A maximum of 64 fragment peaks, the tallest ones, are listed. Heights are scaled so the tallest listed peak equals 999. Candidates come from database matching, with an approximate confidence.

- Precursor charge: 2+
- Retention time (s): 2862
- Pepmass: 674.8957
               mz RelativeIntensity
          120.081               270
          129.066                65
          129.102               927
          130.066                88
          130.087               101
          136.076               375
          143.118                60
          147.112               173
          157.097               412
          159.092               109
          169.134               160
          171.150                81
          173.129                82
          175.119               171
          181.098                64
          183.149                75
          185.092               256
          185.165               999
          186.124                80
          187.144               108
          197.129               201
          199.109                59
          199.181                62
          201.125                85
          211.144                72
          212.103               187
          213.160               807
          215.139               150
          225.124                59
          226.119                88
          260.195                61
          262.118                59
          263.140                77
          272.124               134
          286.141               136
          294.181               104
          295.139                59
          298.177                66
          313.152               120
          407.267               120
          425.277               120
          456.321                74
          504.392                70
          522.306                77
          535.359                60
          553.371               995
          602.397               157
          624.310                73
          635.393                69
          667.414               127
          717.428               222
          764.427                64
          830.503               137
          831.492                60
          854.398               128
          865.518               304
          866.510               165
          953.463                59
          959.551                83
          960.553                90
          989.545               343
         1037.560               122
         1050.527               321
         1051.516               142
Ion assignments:
- 129.102: y1-18
- 130.087: y1-17
- 147.112: y1
- 185.165: a2
- 213.160: b2
- 260.195: y2
- 272.124: internal VGD
- 294.181: internal PPV
- 295.139: internal PTN-18
- 313.152: internal PTN
- 407.267: internal PPVL
- 456.321: y4
- 553.371: y5
- 667.414: y6
- 865.518: y8
- 1037.560: y10
ID: VLVGDPTNPPVLK
Assignment confidence: very strong, 99%
Modifications: none
Elemental formula: C62H105N15O18
Calculated monoisotopic mass: 1347.7762 Da
Precursor error: +0.5 ppm
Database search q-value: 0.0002
Precursor neutral mass: 1347.777 Da
Cleavage: one end was not made by the enzyme
Order taken from the database: V1-L2, G4-D5, P6-T7, P10-V11

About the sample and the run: The sample: material: conidial surface peptides (trypsin shaving); medium: potato dextrose agar. For digestion, trypsin was used. Analysis was carried out on Q Exactive HF.